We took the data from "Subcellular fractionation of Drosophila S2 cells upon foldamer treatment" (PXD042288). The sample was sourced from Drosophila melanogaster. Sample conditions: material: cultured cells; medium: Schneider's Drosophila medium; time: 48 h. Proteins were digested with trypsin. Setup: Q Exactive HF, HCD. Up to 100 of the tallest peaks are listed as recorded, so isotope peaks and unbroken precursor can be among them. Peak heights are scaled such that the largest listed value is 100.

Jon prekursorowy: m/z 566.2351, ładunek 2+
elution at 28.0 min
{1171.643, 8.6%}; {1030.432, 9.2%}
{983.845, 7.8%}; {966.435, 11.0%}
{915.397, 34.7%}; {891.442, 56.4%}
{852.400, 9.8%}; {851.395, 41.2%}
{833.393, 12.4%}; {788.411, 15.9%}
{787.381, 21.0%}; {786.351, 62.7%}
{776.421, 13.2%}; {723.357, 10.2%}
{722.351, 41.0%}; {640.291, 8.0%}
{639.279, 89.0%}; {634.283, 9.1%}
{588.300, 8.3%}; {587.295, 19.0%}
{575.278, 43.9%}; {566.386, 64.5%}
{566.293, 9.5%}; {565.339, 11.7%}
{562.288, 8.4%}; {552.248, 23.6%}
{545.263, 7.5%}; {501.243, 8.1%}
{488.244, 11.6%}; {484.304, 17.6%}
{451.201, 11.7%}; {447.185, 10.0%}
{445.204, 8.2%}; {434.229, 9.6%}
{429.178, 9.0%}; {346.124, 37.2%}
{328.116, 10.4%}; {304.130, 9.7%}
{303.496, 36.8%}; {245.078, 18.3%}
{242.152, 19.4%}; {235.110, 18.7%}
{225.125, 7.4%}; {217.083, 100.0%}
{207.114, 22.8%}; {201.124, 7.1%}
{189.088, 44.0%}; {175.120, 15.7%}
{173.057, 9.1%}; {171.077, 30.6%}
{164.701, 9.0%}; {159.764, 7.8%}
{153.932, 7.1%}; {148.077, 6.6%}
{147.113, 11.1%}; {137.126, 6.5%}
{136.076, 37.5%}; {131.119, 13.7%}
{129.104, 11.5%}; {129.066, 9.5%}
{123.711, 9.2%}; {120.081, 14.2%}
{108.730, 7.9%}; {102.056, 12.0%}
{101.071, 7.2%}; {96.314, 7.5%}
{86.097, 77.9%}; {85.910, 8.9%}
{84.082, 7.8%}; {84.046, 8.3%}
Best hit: TDEFSTM(ox)ER
ID confidence: near certain
Modified residues: oxidation on M7 | Elemental formula: C45H70N12O20S | Error: +0.6 ppm | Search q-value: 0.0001 | Protein match: Molybdenum cofactor sulfurase (mal, Q9VRA2) | Protein positions: 325-333 | Observed mass: 1130.456 Da
Fragment ions:
immonium E-H2O: 84.05
immonium E: 102.06
immonium F: 120.08
y1: 175.12
a2: 189.09
b2: 217.08
b3-H2O: 328.12
b3: 346.12
y3: 451.20
y4: 552.25
y5-CH4SO: 575.28
y5: 639.28
y6-CH4SO: 722.35
y6-CH4SO isotope: 723.36
y6: 786.35
y7-CH4SO: 851.40
y7-CH4SO isotope: 852.40
y7: 915.40
y8: 1030.43